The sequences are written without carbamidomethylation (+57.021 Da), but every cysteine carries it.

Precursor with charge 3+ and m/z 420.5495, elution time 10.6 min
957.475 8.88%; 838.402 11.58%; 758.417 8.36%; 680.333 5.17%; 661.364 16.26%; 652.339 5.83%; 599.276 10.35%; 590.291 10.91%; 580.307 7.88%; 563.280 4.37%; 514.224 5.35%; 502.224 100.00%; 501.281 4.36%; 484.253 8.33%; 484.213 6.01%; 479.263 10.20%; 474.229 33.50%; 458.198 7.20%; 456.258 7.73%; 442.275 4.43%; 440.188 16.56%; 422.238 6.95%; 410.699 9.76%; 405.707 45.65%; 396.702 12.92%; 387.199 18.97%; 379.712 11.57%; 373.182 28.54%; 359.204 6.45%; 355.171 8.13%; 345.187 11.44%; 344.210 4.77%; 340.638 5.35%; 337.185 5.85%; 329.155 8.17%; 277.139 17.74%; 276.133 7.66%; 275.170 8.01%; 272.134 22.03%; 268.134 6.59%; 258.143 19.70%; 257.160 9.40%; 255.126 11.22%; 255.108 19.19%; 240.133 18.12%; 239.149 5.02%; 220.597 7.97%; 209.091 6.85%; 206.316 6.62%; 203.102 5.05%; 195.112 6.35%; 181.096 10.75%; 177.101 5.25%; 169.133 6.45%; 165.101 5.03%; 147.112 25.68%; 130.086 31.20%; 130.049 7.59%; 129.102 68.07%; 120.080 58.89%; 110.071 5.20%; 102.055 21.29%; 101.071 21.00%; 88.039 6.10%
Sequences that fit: unknown

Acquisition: Taxon: Mus musculus. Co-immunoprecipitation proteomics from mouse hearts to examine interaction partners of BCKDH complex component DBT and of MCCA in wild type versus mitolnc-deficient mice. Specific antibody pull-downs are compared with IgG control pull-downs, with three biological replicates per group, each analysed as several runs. Experimental condition: genotype: wild type; treatment: anti-DBT antibody pull-down. The protein sample was treated with trypsin for digestion. The measurements used Q Exactive as the mass spectrometer and HCD for fragmentation.